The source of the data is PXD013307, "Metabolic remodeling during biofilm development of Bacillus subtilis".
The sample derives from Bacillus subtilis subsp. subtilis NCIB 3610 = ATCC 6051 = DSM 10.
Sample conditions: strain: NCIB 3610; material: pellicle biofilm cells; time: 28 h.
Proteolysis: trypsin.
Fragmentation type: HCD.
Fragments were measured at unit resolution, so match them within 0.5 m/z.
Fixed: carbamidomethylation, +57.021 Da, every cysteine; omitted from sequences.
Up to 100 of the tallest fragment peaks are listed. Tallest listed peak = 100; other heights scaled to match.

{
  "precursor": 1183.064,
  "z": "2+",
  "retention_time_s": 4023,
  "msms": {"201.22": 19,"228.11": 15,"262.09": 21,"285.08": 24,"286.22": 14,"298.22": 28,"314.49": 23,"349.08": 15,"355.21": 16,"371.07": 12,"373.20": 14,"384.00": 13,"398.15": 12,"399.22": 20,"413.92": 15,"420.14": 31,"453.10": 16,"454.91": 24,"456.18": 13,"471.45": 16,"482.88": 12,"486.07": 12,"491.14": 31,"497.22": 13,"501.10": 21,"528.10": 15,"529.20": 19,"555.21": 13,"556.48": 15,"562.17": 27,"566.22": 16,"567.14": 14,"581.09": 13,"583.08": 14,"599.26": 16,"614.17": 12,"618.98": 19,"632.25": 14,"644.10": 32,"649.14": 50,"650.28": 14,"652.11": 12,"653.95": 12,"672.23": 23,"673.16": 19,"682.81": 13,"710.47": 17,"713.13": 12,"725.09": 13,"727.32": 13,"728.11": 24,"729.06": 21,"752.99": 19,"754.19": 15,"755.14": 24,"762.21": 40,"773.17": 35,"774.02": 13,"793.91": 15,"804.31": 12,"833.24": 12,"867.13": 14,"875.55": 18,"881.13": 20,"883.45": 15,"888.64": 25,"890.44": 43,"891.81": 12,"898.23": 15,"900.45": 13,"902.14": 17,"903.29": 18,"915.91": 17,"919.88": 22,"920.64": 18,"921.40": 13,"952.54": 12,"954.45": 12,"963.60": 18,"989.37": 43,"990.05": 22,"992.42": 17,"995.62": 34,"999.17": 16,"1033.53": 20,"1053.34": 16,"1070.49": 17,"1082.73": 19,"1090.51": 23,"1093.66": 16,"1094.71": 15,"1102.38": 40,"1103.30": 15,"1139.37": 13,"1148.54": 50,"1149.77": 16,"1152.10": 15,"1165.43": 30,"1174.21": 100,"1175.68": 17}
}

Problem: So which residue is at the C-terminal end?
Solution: R, arginine.

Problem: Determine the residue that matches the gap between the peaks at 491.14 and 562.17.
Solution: The peaks are 71.03 apart, matching alanine (A) with residue mass 71.04.

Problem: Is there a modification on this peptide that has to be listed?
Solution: Negative.

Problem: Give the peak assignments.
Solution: 262.09 [y2] | 349.08 [y3] | 420.14 [y4] | 491.14 [y5] | 562.17 [y6] | 649.14 [y7] | 762.21 [y8] | 833.24 [y9] | 890.44 [y10] | 989.37 [y11] | 1102.38 [y12] | 672.23 [b6] | 773.17 [b7] | 1148.54 [b10] | 228.11 [b3-H2O] | 755.14 [b7-H2O] | 902.14 [b8-H2O] | 644.10 [a6] | 1174.21 [precursor-H2O²⁺] | 650.28 [y7 M+1] | 774.02 [b7 M+1] | 1103.30 [y12 M+1]

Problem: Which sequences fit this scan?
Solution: STGECHTFLDDIVGAISAAASSR
Reliability: 0.99
Lower-ranked matches: nothing close

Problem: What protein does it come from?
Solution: Uncharacterized protein YutG (yutG, O32124), residues 135 to 157.

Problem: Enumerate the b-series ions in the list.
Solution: b6, b7 and b10.

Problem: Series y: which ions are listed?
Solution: y2, y3, y4, y5, y6, y7, y8, y9, y10, y11 and y12.

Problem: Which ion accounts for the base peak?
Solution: The ion precursor-H2O²⁺ gives the peak at m/z 1174.21; it corresponds to the whole peptide after loss of water.